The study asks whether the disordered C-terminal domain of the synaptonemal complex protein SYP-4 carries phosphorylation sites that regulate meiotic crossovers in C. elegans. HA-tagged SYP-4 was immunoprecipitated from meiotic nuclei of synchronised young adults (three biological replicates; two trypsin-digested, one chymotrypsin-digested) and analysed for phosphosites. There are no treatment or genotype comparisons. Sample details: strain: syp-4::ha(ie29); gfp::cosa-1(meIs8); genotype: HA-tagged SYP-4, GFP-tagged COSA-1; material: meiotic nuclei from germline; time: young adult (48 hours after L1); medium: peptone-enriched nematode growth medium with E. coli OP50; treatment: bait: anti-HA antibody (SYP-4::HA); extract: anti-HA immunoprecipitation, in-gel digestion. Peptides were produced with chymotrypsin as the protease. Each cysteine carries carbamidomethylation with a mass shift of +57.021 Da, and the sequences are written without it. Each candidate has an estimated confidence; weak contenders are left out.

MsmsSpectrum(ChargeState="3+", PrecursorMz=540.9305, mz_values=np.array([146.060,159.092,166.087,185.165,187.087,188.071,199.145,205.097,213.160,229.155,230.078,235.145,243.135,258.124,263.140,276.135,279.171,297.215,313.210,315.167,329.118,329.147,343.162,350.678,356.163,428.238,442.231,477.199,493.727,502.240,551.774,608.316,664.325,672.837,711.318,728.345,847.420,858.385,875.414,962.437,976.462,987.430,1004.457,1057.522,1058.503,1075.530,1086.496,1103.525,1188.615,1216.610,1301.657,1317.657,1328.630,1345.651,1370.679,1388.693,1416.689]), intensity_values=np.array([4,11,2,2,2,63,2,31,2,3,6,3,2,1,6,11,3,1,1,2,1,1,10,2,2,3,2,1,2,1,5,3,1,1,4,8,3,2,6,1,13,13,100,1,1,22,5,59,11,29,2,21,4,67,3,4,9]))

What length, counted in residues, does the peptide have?
A total of 13 residues.

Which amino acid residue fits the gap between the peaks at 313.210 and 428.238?
The gap equals 115.028 and corresponds to aspartate (D), which has a residue mass of 115.027.

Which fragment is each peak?
mz,ion
159.092,imm. W
185.165,int. VI-CO
187.087,y1-H2O
205.097,y1
213.160,int. VI
230.078,int. DN
243.135,int. IE
258.124,y2-H2O
276.135,y2
313.210,b2
356.163,b6-NH3++
428.238,b3
493.727,b8-H2O++
664.325,b11-H2O++
711.318,b6-NH3
728.345,b6
847.420,a7
858.385,b7-NH3
875.414,b7
976.462,a8
987.430,b8-NH3
1004.457,b8
1075.530,a9
1086.496,b9-NH3
1103.525,b9
1188.615,a10
1216.610,b10
1317.657,a11
1328.630,b11-NH3
1345.651,b11
1388.693,a12
1416.689,b12

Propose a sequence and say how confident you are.
RRDNGEFEVIEAW
Probability correct: 99%